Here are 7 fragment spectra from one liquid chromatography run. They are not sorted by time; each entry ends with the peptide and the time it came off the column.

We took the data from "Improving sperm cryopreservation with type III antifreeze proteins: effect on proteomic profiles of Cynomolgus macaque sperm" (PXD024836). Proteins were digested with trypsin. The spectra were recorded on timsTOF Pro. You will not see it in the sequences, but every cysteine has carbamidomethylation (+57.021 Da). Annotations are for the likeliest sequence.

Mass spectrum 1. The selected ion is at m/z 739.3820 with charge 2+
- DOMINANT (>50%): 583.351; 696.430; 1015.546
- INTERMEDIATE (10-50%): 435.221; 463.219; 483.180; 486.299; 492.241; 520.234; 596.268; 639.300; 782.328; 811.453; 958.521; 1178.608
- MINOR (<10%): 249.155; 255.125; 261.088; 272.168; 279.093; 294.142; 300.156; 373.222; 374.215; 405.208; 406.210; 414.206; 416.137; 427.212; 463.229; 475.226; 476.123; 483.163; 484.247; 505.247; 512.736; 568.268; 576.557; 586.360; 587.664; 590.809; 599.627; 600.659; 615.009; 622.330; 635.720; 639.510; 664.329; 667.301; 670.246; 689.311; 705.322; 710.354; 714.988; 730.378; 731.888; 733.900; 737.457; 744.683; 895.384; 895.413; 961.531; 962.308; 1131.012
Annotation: y_2 at 272.168, b_3 at 300.156, y_3 at 373.222, internal ALYG at 405.208, a_4 at 435.221, b_4 at 463.219, internal YGFD at 483.180, y_4 at 486.299, a_5 at 492.241, b_5 at 520.234, y_5 at 583.351, b_6 at 667.301, y_6 at 696.430, precursor-H2O++ at 730.378, b_7 at 782.328, y_7 at 811.453, b_8 at 895.413, y_8 at 958.521, y_9 at 1015.546, y_10 at 1178.608
Call: N[+0.9840]ALYGFDIPLTPR (almost certain)
Recorded at 75.2 min

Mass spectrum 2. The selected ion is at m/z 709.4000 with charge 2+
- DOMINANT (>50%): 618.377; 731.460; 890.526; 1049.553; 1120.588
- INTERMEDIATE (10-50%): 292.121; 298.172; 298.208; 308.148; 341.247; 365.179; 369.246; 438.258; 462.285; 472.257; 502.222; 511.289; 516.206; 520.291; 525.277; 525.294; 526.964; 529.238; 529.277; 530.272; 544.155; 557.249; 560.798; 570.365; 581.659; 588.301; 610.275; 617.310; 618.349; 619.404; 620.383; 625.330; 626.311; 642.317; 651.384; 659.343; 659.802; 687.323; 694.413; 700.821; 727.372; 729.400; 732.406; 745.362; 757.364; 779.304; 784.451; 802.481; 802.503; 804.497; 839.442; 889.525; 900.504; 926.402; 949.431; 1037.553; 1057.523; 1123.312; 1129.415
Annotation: b_3 at 298.208, b_4 at 369.246, y_4 at 462.285, y_10++ at 525.277, b_5 at 529.277, y_11++ at 560.798, y_6 at 618.377, y_7 at 731.460, y_8 at 802.503, b_9-H2O at 839.442, y_9 at 889.525, y_10 at 1049.553, y_11 at 1120.588
Call: LALACSALGVTITK (almost certain)
Recorded at 49.1 min

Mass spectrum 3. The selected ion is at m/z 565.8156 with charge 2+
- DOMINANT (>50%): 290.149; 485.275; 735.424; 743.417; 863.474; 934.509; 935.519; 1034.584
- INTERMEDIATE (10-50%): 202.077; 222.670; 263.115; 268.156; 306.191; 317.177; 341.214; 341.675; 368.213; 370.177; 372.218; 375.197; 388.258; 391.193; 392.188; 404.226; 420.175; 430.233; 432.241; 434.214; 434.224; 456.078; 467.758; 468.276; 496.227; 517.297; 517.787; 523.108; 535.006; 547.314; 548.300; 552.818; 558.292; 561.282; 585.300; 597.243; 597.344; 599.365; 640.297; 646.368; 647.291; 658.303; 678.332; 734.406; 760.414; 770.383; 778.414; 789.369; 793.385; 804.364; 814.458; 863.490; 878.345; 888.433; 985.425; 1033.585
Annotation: y_6++ at 368.213, y_7++ at 432.241, y_8++ at 467.758, y_4 at 485.275, y_9++ at 517.297, b_6 at 646.368, y_6 at 735.424, b_7 at 760.414, y_7 at 863.490, y_8 at 934.509, y_8 M+1 at 935.519, y_9 at 1033.585
Call: PVAQHLNPVR (almost certain)
Recorded at 18.8 min

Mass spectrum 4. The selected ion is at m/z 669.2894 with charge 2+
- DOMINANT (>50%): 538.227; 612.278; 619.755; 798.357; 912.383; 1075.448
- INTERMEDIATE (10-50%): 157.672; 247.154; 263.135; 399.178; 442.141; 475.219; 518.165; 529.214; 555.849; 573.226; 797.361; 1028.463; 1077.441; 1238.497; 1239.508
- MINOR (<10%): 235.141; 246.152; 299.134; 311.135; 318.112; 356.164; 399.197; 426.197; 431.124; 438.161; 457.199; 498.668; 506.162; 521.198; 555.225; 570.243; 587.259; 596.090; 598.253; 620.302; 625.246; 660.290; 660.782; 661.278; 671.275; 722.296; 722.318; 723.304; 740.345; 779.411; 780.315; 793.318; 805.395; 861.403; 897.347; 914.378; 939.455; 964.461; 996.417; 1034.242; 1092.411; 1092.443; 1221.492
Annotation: a_2 at 235.141, y_2 at 246.152, b_2 at 263.135, y_7++ at 399.178, b_3 at 426.197, y_4 at 475.219, y_9-H2O++ at 529.214, y_9++ at 538.227, b_10-H2O++ at 573.226, b_5 at 598.253, y_5 at 612.278, y_10++ at 619.755, precursor-H2O++ at 660.290, precursor-NH3++ at 660.782, precursor-NH3++ M+1 at 661.278, y_6-H2O at 722.318, y_6-NH3 at 723.304, y_6 at 740.345, y_7-NH3 at 780.315, y_7 at 797.361, y_8 at 912.383, y_9 at 1075.448, b_9 at 1092.443, y_10-NH3 at 1221.492, y_10 at 1238.497, y_10 M+1 at 1239.508
Call: VYYDGQHNDAR (almost certain)
Recorded at 26.7 min

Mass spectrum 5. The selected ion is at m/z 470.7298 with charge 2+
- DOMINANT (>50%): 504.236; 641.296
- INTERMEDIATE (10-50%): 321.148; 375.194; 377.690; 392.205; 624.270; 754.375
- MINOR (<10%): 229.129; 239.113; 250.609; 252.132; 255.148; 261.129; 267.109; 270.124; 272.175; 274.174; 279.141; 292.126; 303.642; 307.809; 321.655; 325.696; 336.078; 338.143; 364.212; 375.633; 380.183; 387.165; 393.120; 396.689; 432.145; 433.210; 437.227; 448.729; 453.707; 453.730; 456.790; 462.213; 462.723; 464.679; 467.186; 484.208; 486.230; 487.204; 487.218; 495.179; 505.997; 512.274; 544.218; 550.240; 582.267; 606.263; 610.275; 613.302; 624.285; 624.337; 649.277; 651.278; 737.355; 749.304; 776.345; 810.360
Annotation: a_2 at 272.175, y_5++ at 321.148, internal HEA at 338.143, y_3 at 375.194, y_6++ at 377.690, b_3 at 437.227, precursor-NH3++ at 462.213, internal HEAE at 467.186, y_4-H2O at 486.230, y_4-NH3 at 487.204, y_4 at 504.236, y_5-NH3 at 624.270, y_5 at 641.296, y_6-NH3 at 737.355, y_6 at 754.375
Call: WLHEAER (highly likely)
Recorded at 12.4 min

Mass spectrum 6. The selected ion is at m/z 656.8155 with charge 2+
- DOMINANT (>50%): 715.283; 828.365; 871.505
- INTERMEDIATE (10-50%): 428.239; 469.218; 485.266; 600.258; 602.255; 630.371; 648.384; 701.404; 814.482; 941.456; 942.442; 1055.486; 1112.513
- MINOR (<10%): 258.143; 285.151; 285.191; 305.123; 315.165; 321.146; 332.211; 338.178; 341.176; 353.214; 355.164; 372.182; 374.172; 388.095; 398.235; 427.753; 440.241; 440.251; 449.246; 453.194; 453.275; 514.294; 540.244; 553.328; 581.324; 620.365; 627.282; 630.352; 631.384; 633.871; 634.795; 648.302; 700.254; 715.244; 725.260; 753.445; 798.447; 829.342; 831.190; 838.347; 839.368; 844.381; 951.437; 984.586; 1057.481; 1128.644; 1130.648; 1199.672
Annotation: b_3 at 258.143, internal LGN at 285.151, y_2 at 338.178, b_4 at 372.182, internal LGNL at 398.235, y_3 at 469.218, b_5 at 485.266, b_6-NH3 at 581.324, y_4 at 600.258, precursor-NH3++ at 648.302, y_5 at 715.283, y_6 at 828.365, y_7 at 941.456, y_8 at 1055.486, y_9 at 1112.513
Call: SLGNLLDMMYR (almost certain)
Recorded at 67.0 min

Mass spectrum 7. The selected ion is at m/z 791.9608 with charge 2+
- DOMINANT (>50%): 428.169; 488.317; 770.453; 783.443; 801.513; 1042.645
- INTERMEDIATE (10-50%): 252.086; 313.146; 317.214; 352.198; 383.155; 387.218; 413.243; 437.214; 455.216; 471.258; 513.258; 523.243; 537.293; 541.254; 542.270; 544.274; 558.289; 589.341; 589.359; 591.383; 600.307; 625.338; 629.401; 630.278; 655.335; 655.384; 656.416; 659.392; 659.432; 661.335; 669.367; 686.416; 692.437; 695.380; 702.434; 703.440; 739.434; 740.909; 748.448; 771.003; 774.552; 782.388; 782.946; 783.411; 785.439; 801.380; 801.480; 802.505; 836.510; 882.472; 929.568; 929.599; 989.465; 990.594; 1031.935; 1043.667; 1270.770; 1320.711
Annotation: b_4 at 313.146, y_3 at 317.214, b_5 at 428.169, y_4 at 488.317, a_6 at 513.258, b_6-H2O at 523.243, b_6 at 541.254, y_5 at 589.359, b_12-NH3++ at 625.338, b_13++ at 669.367, y_6 at 702.434, y_14-H2O++ at 739.434, y_14++ at 748.448, b_8 at 782.388, precursor-H2O++ at 782.946, precursor-NH3++ at 783.443, y_7 at 801.513, y_8 at 929.568, y_9 at 1042.645, y_11 at 1270.770, b_13-NH3 at 1320.711
Call: SPGADLLQVLTK[+43.0058]AVK (highly likely)
Recorded at 78.2 min